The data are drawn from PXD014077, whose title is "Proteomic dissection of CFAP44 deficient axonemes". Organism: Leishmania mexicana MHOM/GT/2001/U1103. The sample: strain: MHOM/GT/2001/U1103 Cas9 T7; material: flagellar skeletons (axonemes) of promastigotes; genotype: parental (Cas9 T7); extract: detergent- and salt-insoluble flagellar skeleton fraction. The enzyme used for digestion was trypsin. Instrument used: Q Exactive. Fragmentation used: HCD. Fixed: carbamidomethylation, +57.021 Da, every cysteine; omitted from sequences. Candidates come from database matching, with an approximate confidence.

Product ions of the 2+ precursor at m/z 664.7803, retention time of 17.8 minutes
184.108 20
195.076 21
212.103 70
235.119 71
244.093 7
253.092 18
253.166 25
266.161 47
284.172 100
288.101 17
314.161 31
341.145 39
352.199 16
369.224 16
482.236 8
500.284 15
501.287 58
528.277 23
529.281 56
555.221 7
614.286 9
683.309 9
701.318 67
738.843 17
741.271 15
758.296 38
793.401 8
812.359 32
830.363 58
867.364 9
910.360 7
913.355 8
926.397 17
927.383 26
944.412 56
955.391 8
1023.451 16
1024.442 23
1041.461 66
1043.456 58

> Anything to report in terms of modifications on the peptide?
Yes, it has acetylation on the N-terminus.

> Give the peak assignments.
internal NP-CO	184.108
internal NP	212.103
internal NE	244.093
internal DH	253.092
y2-H2O	266.161
y2	284.172
b2	288.101
internal PNE	341.145
y4-H2O	482.236
y5	614.286
y6-H2O	683.309
y6	701.318
y7-H2O	812.359
y7	830.363
y8-H2O	926.397
y8-NH3	927.383
y8	944.412
y9-H2O	1023.451
y9-NH3	1024.442
y9	1041.461

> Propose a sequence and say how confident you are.
(+42.01)-MNPNESNTDHK [99%]

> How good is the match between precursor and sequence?
The computed m/z is 664.7804; the error is therefore -0.2 ppm.

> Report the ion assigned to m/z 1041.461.
The ion at m/z 1041.461 is y9, corresponding to the last 9 residues (PNESNTDHK), charge 1+.

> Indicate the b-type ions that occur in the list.
b2.

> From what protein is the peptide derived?
Transmembrane protein (LMXM_27_2090, E9AZB5), residues 1 to 11.